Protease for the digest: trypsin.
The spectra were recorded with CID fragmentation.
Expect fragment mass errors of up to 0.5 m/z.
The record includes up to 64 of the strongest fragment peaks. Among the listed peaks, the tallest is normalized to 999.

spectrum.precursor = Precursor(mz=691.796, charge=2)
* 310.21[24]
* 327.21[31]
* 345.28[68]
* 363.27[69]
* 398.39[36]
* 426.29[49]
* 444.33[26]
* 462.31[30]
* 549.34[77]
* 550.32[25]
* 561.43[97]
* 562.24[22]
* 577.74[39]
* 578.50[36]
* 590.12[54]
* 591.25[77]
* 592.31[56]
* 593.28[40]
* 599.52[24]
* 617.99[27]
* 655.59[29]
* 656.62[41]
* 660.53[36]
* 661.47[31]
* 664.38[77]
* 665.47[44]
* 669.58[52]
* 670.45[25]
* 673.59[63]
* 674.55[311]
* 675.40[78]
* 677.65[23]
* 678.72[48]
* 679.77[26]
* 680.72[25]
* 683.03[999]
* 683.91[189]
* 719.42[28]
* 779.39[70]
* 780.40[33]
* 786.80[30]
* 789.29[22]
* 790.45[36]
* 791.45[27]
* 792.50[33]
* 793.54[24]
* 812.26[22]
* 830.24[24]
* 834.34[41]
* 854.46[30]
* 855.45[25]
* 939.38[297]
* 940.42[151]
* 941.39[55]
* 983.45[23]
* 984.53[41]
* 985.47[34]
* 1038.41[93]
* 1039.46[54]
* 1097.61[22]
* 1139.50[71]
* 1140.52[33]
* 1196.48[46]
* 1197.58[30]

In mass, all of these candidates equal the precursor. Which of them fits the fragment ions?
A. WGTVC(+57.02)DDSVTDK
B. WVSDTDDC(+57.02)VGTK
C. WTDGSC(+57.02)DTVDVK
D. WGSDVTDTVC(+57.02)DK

Final answer: A, WGTVC(+57.02)DDSVTDK.

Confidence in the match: 0.99
Peak labels:
363.27,y3 +TDK
462.31,y4 +V
549.34,y5 +S
664.38,y6 +D
779.39,y7 +D
939.38,y8 +C(+57.02)
1038.41,y9 +V
1139.50,y10 +T
1196.48,y11 +G
719.42,b6
834.34,b7 +D
561.43,y10-H2O²⁺
327.21,b3-H2O
426.29,b4-H2O
683.03,prec-H2O²⁺
550.32,y5 isotope
665.47,y6 isotope
780.40,y7 isotope
940.42,y8 isotope
1039.46,y9 isotope
1140.52,y10 isotope
1197.58,y11 isotope